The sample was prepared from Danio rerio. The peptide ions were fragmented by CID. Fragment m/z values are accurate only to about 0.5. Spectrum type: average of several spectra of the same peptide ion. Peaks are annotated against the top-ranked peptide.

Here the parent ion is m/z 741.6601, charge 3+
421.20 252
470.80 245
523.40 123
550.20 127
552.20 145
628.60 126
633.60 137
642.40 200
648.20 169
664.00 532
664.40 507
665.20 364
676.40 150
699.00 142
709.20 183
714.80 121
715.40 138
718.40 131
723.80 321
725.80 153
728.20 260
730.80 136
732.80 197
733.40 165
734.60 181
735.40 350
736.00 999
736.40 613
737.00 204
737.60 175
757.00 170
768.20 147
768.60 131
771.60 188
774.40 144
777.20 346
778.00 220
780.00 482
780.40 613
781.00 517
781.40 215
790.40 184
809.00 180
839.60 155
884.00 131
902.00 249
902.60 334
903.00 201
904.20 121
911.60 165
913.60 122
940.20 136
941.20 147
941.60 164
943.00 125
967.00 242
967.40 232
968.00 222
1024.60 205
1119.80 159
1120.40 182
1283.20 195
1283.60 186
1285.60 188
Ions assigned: p-H2O+++ (736.00); b14++ (780.40); y5 (664.00); y6 (777.20); b13++ (723.80); y3 (421.20); b16++ (902.00); y7++ (470.80); b17++ or y16-H2O++ (967.40); b12++ (642.40); b12 (1283.60); b7 (790.40); b11 (1120.40); b6 (676.40); y13++ (774.40); y7 (940.20); y4 (550.20); b10-H2O++ (523.40)
Possible peptides:
* AAEYQLNDSAGYYLNEMDR: high
Modifications: none
Calculated mass: 2221.9586 Da
Cleavages seen: 8 of 18